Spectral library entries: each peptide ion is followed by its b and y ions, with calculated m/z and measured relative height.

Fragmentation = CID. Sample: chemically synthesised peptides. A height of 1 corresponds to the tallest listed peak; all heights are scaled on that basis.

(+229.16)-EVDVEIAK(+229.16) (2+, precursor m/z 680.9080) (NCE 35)
• 359.213 <0.24> = b1
• 376.276 <0.26> = y1
• 447.313 <0.29> = y2
• 458.281 <0.15> = b2
• 560.397 <0.34> = y3
• 573.308 <1.00> = b3
• 689.440 <0.20> = y4
• 788.508 <0.76> = y5
• 801.419 <0.33> = b5
• 903.535 <0.25> = y6
• 914.503 <0.21> = b6
• 985.540 <0.18> = b7
• 1002.603 <0.21> = y7

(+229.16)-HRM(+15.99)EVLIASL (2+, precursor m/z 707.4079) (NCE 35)
• 449.742 <0.14> = b5++
• 506.284 <0.50> = b6++
• 562.826 <1.00> = b7++
• 598.345 <0.71> = b8++
• 641.861 <0.79> = b9++
• 1011.561 <0.07> = b6

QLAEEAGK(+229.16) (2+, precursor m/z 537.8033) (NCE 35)
• 242.150 <0.08> = b2
• 313.187 <0.11> = b3
• 317.192 <0.01> = y4++
• 376.276 <0.20> = y1
• 381.713 <0.04> = y5++
• 417.232 <0.04> = y6++
• 433.297 <1.00> = y2
• 442.230 <0.18> = b4
• 473.774 <0.04> = y7++
• 504.334 <0.65> = y3
• 571.272 <0.15> = b5
• 633.377 <0.30> = y4
• 642.309 <0.21> = b6
• 699.331 <0.05> = b7
• 762.419 <0.13> = y5
• 833.457 <0.23> = y6

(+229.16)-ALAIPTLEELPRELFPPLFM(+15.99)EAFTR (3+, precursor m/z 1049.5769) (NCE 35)
• 414.291 <0.20> = b2
• 485.328 <0.60> = b3
• 598.413 <0.60> = b4
• 962.061 <0.40> = b15++
• 990.524 <0.60> = y16++
• 1030.503 <0.20> = y8
• 1167.682 <0.20> = b9
• 1275.159 <1.00> = y21++
• 1331.701 <0.20> = y22++
• 1367.220 <0.20> = y23++
• 1423.762 <0.20> = y24++

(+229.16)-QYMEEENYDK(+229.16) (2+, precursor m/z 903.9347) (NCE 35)
• 358.229 <0.37> = b1
• 376.276 <0.81> = y1
• 491.303 <0.09> = y2
• 521.292 <0.22> = b2
• 643.792 <0.01> = y8++
• 652.333 <0.16> = b3
• 654.366 <0.12> = y3
• 768.409 <0.24> = y4
• 781.375 <0.37> = b4
• 897.452 <0.06> = y5
• 910.418 <0.12> = b5
• 1026.494 <0.32> = y6
• 1039.460 <0.24> = b6
• 1153.503 <0.17> = b7
• 1155.537 <0.24> = y7
• 1286.577 <0.24> = y8
• 1316.567 <0.10> = b8
• 1431.594 <1.00> = b9
• 1449.641 <0.53> = y9